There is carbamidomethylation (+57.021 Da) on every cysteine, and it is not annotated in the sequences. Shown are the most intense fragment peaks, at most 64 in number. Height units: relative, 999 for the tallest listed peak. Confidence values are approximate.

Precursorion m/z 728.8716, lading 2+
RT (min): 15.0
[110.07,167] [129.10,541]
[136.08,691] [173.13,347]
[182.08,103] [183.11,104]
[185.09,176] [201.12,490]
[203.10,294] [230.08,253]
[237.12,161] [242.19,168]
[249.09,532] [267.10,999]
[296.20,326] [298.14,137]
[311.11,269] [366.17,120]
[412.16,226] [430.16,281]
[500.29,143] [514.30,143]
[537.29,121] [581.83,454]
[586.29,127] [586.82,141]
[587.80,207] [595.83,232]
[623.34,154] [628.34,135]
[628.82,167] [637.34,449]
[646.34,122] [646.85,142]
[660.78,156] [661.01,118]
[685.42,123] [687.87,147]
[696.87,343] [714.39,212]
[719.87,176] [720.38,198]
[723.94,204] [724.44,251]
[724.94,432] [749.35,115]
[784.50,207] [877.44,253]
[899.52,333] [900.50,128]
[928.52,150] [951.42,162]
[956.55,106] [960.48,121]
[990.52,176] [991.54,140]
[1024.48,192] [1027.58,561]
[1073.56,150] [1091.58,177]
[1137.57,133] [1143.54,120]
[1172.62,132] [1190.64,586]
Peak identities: 267.10 [y_2 +M[+15.9949]T]; 430.16 [y_3 +Y]; 1143.54 [y_10]; 201.12 [b_2 +VT]; 685.42 [b_6]; 899.52 [b_8 +VD]; 956.55 [b_9 +G]; 1027.58 [b_10 +A]; 514.30 [b_10^2+]; 1190.64 [b_11 +Y]; 595.83 [b_11^2+]; 203.10 [y_2-CH4SO]; 249.09 [y_2-H2O]; 366.17 [y_3-CH4SO]; 412.16 [y_3-H2O]; 183.11 [b_2-H2O]; 296.20 [b_3-H2O]; 1172.62 [b_11-H2O]; 586.82 [b_11-H2O^2+]; 173.13 [a_2]; 696.87 [precursor-CH4SO^2+]; 719.87 [precursor-H2O^2+]; 242.19 [int IK]; 311.11 [int YM[+15.9949]]; 136.08 [imm. Y]
Peptide candidates:
#1 VTIKKDVDGAYM[+15.9949]T, probability 0.99
Share of listed intensity explained: 51%
Backbone bonds with an ion: 7 of 12
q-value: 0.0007
Protein: Keratin, type II cytoskeletal 1 (KRT1, P04264)
Position in protein: 285-297
Protein's organism: Homo sapiens
Precursor neutral mass: 1455.729 Da
Order taken from the database: V1-T2, K4-D6, V7-D8, M12-T13

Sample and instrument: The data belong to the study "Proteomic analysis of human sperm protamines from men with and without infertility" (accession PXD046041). The sample comes from Homo sapiens. Sample conditions: material: sperm; extract: acid-extracted protamines, gel bands of protamine 1 and 2. The enzyme used for digestion was chymotrypsin. The instrument was Orbitrap Fusion Lumos.